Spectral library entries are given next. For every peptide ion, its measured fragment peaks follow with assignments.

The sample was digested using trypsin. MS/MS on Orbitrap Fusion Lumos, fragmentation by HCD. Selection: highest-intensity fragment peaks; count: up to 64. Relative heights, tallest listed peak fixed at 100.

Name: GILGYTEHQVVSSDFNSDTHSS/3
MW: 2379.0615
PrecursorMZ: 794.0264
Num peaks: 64
171.112 22 b2
178.262 100
178.271 27
221.503 5
225.721 5
230.113 10
233.528 5
239.114 12 internal-TH
244.129 5
259.525 5
271.687 5
278.113 12
279.481 5
283.140 7
284.197 13 b3
306.143 8
312.129 6 y3-H2O
330.140 22 y3
338.181 18
374.796 6
384.085 5
431.186 13 y4
536.284 5
584.320 12
632.674 5
633.247 21 y6
714.391 27
716.299 8
729.275 9 y7-H2O
747.289 24 y7
814.457 8
815.366 19
829.383 11
876.351 8 y8-H2O
894.357 27 y8
914.436 15
928.449 14
956.419 6
991.374 14 y9-H2O
999.489 24 b9
1009.385 9 y9
1027.519 7
1040.438 11 y19-NH3(2+)
1048.939 20 y19(2+)
1070.575 7
1096.418 17 y10
1098.557 19 b10
1099.556 22 b10 isotope
1105.488 16 y20(2+)
1105.986 24 y20(2+) isotope
1165.428 10 y11-H2O
1166.626 10
1167.632 33
1183.449 45 y11
1197.624 10 b11
1204.532 10
1251.541 29
1282.516 21 y12
1316.608 11
1345.812 6
1381.574 9 y13
1486.725 10 b14
1647.702 7
1801.005 6
Estimated confidence: high

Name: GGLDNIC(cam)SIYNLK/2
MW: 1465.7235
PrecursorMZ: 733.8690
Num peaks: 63
125.651 4
129.102 6 y1-H2O
130.086 9 y1-NH3
131.246 5
134.220 5
136.075 31 Y immonium
141.797 5
143.118 9 internal-GL-CO
147.112 13 y1
157.133 5
171.112 8 internal-GL
173.009 5
175.118 9
178.257 6
178.264 82
180.372 5
185.092 5
185.164 10
200.139 6 a3
203.458 6
213.085 6
213.159 15
214.118 22
215.138 8
228.134 13 b3
229.118 7 internal-LD
244.055 5
253.129 7
260.196 8 y2
327.092 9
343.161 19 b4
374.240 13 y3
411.224 9
412.183 15
438.190 6
440.177 21 b5-NH3
457.207 16 b5
525.263 14
537.302 26 y4
553.263 21 b6-NH3
607.294 27
626.820 6
669.374 8
706.358 8
737.419 16 y6
790.379 6
817.395 9
817.722 8
879.428 10
890.933 8
897.449 100 y7
902.471 8
921.449 10
956.453 7
975.483 7
1004.969 10
1008.471 10
1010.531 20 y8
1041.009 8
1104.514 8
1105.523 20
1124.578 10 y9
1239.594 10 y10
Estimated confidence: high

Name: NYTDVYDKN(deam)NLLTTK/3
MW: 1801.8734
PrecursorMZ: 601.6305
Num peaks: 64
147.112 31 y1
178.259 25
178.268 61
187.107 9
187.143 12
201.123 37
207.112 14
215.138 8
231.112 26
233.092 17
247.107 8
248.159 13 y2
249.123 62
250.118 66 a2
259.108 10
275.170 10
277.118 21
316.149 11 internal-TDV
349.207 23 y3
389.238 9
462.727 10
463.229 12
479.253 22
495.227 15
519.275 11
561.287 34
562.289 40
575.373 10 y5
583.275 11
585.296 11
590.281 19
605.819 32 y10(2+)
640.414 10
646.352 9 y11-H2O(2+)
655.353 17 y11(2+)
655.854 17 y11(2+) isotope
674.319 9
687.378 25
689.352 9
689.416 17 y6
690.348 22
702.391 26
712.867 34 y12(2+)
719.392 26
733.380 11
763.390 100 y13(2+)
773.429 21
776.377 41
777.380 78
804.444 31 y7
830.444 16
844.922 17 y14(2+)
847.410 25
847.474 8
849.916 14
923.441 17
924.448 62
932.540 17 y8
958.498 12
975.503 16
1047.561 10 y9
1048.580 9
1096.560 9
1210.625 14 y10
Estimated confidence: fairly high
Next best: NYTDVYDKNN(deam)LLTTK, very low